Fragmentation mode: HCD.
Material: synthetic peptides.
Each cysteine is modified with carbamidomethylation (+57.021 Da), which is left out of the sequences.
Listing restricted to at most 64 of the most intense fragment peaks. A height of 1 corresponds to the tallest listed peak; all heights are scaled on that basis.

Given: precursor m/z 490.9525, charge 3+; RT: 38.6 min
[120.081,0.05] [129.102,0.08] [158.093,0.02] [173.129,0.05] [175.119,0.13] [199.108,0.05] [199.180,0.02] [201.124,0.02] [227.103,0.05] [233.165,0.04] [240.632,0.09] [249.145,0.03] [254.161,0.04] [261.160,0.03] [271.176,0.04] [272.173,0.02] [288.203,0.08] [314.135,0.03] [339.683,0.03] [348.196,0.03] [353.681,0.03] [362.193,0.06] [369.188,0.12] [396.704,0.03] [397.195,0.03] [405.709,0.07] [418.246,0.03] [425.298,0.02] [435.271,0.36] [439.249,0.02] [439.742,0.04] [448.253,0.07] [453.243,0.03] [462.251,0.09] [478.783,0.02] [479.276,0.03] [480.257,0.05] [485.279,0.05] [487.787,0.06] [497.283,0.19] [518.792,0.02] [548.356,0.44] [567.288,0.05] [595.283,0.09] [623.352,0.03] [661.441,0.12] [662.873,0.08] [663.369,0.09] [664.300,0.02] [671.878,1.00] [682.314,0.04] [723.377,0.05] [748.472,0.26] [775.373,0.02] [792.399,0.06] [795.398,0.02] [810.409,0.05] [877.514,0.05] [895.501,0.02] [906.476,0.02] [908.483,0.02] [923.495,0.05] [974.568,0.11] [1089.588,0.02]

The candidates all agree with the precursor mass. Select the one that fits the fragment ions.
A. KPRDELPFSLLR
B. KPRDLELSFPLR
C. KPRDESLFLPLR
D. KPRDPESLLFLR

Select D (KPRDPESLLFLR).

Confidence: very strong, 99%
Matched peaks:
671.878: y11++
548.356: y4
435.271: y3
748.472: y6
497.283: b4
175.119: y1
369.188: internal PRD
661.441: y5
974.568: y8
240.632: b4-NH3++
462.251: b8++
663.369: y11-NH3++
595.283: internal PRDPE
662.873: y11-H2O++
288.203: y2
405.709: b7++
448.253: y11+++
362.193: b6++
792.399: b7-H2O
487.787: y8++
173.129: internal SL-CO
877.514: y7
723.377: b6
485.279: prec-NH3+++
199.108: internal PE-CO
923.495: b8
227.103: internal PE
810.409: b7
480.257: b4-NH3
120.081: imm F
271.176: y2-NH3
682.314: internal PRDPES
233.165: internal LF-CO
254.161: internal PR
418.246: y3-NH3
453.243: b8-H2O++
623.352: y10++
397.195: b7-NH3++
261.160: internal LF
353.681: b6-NH3++
479.276: b4-H2O
396.704: b7-H2O++
249.145: b4++
314.135: internal PES
518.792: b9++
895.501: a8
201.124: internal SL
478.783: y8-H2O++
158.093: y1-NH3
906.476: b8-NH3
1089.588: y9